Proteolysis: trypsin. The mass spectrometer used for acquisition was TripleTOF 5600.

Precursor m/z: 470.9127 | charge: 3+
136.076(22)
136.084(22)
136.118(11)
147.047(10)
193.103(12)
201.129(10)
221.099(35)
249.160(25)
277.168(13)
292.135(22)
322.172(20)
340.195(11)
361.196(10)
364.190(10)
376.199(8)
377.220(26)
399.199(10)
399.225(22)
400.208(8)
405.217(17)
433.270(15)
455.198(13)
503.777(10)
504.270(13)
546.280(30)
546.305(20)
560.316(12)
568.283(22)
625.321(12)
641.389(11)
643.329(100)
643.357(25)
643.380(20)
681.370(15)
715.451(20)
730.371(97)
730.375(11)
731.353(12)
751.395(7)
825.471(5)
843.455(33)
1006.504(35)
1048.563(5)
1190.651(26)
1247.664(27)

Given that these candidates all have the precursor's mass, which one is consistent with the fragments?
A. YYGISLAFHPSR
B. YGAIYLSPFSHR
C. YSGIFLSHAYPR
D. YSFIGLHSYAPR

B (YGAIYLSPFSHR). Ion types: b and y; matched: 3 for A, 16 for B, 7 for C and 5 for D.

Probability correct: 0.99
Identified fragments: 136.076: imm Y; 193.103: a2; 201.129: internal LS; 221.099: b2; 292.135: b3; 322.172: y5^2; 364.190: internal YLS; 377.220: a4; 399.199: y3; 405.217: b4; 503.777: y8^2; 546.280: y4; 560.316: y9^2; 568.283: b5; 625.321: y5-H2O; 643.329: y5; 681.370: b6; 730.371: y6; 825.471: y7-H2O; 843.455: y7; 1006.504: y8; 1190.651: y10; 1247.664: y11